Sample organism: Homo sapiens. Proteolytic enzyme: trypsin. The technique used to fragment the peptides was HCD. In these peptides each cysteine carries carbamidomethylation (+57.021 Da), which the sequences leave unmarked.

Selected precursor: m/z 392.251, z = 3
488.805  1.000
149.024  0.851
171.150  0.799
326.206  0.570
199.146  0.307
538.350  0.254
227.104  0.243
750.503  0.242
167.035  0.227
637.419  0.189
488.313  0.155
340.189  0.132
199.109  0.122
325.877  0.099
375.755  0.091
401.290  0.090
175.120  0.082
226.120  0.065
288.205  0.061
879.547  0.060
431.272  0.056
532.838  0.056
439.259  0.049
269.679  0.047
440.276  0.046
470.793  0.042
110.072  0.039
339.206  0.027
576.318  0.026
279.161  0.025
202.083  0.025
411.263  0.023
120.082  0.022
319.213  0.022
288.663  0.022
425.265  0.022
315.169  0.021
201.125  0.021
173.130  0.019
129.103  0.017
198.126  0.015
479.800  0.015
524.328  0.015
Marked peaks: [(175.12, "y1 +R"), (288.21, "y2 +L"), (401.29, "y3 +I"), (538.35, "y4 +H"), (269.68, "y4++"), (637.42, "y5 +V"), (319.21, "y5++"), (750.50, "y6 +L"), (375.76, "y6++"), (879.55, "y7 +Q[Deamidated]"), (440.28, "y7++"), (488.81, "y8++ +P"), (326.21, "y8+++"), (199.15, "b2 +VV"), (171.15, "a2"), (199.11, "internal-PQ[Deamidated]-CO"), (227.10, "internal-PQ[Deamidated]"), (340.19, "internal-PQ[Deamidated]L"), (439.26, "internal-VPQ[Deamidated]L"), (576.32, "internal-PQ[Deamidated]LVH"), (110.07, "Imm-H")]
Sequence: VVPQ[Deamidated]LVHILR
Reliability: 0.99
Bonds covered: 8 of 9 | Species: Homo sapiens | Measured neutral mass: 1173.731 Da | Stretches of unproven order: none